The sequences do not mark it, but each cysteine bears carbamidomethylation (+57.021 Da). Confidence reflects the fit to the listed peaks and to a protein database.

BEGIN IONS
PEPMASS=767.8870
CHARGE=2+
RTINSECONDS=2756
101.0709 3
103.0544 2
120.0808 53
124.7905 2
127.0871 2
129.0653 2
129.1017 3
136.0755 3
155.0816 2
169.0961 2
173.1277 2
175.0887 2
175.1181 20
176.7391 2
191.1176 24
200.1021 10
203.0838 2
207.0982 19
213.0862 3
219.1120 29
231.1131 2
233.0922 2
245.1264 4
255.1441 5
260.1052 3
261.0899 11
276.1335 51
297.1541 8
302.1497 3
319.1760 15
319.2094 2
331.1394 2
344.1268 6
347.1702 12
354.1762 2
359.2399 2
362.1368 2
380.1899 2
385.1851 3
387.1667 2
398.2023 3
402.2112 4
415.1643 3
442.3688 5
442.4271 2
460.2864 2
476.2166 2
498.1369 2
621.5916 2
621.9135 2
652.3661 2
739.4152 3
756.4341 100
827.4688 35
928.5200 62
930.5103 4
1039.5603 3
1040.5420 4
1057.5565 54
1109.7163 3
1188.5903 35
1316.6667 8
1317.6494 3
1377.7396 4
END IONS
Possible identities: {"FAGAMETAPAQTLAR": "almost certain, 99%"}
Formula: C66H107N19O21S; Monoisotopic mass: 1533.7610 Da; Error: -1.0 ppm; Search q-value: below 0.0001; Precursor neutral mass: 1533.759 Da; Order not fixed by the main ion series: F1-A2, P9-Q11, L13-A14
Fragment ions: imm. Q at 101.0709 | imm. F at 120.0808 | internal AG at 129.0653 | internal AP at 169.0961 | internal AM-CO at 175.0887 | y1 at 175.1181 | a2 at 191.1176 | internal AQ at 200.1021 | internal AM at 203.0838 | b2 at 219.1120 | internal GAM at 260.1052 | internal ME at 261.0899 | b3 at 276.1335 | internal PAQ at 297.1541 | a4 at 319.1760 | internal AGAM at 331.1394 | internal MET-H2O at 344.1268 | b4 at 347.1702 | y3 at 359.2399 | internal MET at 362.1368 | internal PAQT at 398.2023 | y4 at 460.2864 | y7-NH3 at 739.4152 | y7 at 756.4341 | y8 at 827.4688 | y9 at 928.5200 | y10-H2O at 1039.5603 | y10-NH3 at 1040.5420 | y10 at 1057.5565 | y11 at 1188.5903 | y13 at 1316.6667

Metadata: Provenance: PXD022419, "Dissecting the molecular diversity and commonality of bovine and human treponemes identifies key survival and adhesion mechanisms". Recorded for this sample: material: cell pellet. The proteins underwent trypsin digestion. Data acquired on Q Exactive.